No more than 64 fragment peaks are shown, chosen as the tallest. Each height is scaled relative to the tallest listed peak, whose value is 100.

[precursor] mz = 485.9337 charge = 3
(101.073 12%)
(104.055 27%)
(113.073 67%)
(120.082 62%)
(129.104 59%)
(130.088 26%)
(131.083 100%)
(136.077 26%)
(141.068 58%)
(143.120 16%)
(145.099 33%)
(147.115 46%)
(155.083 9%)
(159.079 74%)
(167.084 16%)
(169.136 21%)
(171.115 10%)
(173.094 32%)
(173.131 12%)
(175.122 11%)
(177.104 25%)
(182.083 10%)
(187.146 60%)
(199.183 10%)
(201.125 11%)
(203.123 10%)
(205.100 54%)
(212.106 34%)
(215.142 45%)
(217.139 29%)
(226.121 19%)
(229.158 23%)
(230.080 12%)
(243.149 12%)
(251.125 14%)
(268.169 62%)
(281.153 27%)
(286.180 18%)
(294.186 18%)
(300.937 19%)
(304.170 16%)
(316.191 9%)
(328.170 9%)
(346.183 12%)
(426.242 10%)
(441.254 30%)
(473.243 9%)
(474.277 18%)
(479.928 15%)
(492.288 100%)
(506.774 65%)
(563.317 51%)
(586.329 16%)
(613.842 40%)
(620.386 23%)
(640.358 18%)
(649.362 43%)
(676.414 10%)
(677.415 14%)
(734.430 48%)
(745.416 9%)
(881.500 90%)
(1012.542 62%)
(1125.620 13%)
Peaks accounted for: 104.06 = immonium M; 120.08 = immonium F; 129.10 = y1-H2O+; 130.09 = y1-NH3+; 131.08 = a2+; 141.07 = b2-H2O+; 145.10 = internal-TA-CO; 147.12 = y1+; 155.08 = internal-TA-H2O; 159.08 = b2+; 173.09 = internal-TA; 187.15 = internal-TL-CO; 212.11 = b3-H2O+; 215.14 = internal-TL; 243.15 = internal-NK; 268.17 = internal-ATL-H2O; 286.18 = internal-ATL; 294.19 = y2+; 346.18 = internal-TLM; 426.24 = b5-H2O+; 441.25 = y7++; 474.28 = y4-H2O+; 479.93 = precursor-H2O+++; 492.29 = y4+; 506.77 = y8++; 563.32 = y9++; 613.84 = y10++; 620.39 = y5+; 640.36 = y11-H2O++; 649.36 = y11++; 734.43 = y6+; 881.50 = y7+; 1012.54 = y8+; 1125.62 = y9+
Top candidate: GTATLMFNKPTFK (high, 99%)
Modified residues: none | Formula: C67H106N16O18S | Calculated mass: 1454.7592 Da | Backbone bonds with an ion: 10 of 12 | Neutral mass: 1454.779 Da | Stretches of unproven order: G1-T2, P10-T11

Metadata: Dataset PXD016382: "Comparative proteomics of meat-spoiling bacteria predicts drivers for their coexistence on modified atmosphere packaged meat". The sample: material: bacterial cells; medium: meat simulation medium; time: exponential growth phase. The protease used was trypsin. These are HCD spectra acquired on Q Exactive HF-X.